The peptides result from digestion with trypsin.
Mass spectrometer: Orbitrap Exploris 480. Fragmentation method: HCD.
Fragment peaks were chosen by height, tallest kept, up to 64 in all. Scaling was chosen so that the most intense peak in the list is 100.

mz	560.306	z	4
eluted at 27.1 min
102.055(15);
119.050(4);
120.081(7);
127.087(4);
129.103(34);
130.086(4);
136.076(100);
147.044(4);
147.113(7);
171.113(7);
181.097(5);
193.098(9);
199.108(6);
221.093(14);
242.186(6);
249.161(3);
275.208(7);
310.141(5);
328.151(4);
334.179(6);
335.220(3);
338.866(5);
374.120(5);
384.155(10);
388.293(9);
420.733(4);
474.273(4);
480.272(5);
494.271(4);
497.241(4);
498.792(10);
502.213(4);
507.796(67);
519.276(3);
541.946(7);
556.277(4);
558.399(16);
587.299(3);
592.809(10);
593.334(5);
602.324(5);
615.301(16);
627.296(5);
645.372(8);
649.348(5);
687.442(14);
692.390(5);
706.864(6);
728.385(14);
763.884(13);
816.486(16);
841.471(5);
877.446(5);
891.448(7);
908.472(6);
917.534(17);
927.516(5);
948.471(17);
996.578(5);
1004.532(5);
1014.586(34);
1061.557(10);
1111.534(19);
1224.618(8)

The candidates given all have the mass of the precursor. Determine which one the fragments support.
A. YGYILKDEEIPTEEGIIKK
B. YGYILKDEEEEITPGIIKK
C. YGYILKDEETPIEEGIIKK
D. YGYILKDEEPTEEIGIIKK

A - YGYILKDEEIPTEEGIIKK.

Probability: 99%
Identified fragments: 136.08: imm Y | 507.80: y9^2+ | 129.10: y1-18 | 1014.59: y9 | 1111.53: b9 | 917.53: y8 | 558.40: y5 | 816.49: y7 | 102.06: imm E | 687.44: y6 | 221.09: b2 | 498.79: y9-18^2+ | 384.16: b3 | 193.10: a2 | 388.29: y3 | 1224.62: b10 | 275.21: y2 | 147.11: y1 | 171.11: internal GI | 242.19: internal LK | 334.18: internal GYI | 199.11: internal PT | 996.58: y9-18 | 627.30: internal PTEEGI | 338.87: y9^3+ | 374.12: internal DEE | 181.10: internal PT-18 | 310.14: internal PTE-18 | 130.09: y1-17 | 502.21: internal KDEE | 497.24: b4 | 328.15: internal PTE | 335.22: y6-18^2+